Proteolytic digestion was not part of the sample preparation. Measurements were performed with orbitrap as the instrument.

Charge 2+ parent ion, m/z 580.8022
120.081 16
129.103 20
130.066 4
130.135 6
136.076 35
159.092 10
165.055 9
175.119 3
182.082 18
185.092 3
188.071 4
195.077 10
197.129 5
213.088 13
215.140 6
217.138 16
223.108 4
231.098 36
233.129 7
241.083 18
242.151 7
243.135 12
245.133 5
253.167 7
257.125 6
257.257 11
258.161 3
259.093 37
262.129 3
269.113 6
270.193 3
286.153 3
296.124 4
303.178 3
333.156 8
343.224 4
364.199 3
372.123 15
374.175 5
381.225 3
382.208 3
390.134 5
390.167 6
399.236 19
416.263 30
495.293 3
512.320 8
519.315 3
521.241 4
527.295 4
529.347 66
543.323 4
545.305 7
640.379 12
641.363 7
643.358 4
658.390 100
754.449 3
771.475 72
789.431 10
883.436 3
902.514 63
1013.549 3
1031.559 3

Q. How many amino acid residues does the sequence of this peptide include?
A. The peptide is 9 residues long.

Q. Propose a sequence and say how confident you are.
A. EEMLEIRQL
ID confidence: 99%

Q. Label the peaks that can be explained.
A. 217.14 -> int ML-CO | 231.10 -> a2+ | 241.08 -> b2-H2O+ | 242.15 -> y2-H2O+ | 243.14 -> y2-NH3+ | 245.13 -> int ML | 259.09 -> b2+ | 270.19 -> int IR | 372.12 -> b3-H2O+ | 374.18 -> int EML | 390.13 -> b3+ | 399.24 -> y3-NH3+ | 416.26 -> y3+ | 512.32 -> y4-NH3+ | 527.30 -> int EIRQ | 529.35 -> y4+ | 640.38 -> y5-H2O+ | 641.36 -> y5-NH3+ | 658.39 -> y5+ | 754.45 -> y6-NH3+ | 771.48 -> y6+ | 883.44 -> b7-H2O+ | 902.51 -> y7+ | 1013.55 -> y8-H2O+ | 1031.56 -> y8+

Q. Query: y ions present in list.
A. y3, y4, y5, y6, y7 and y8.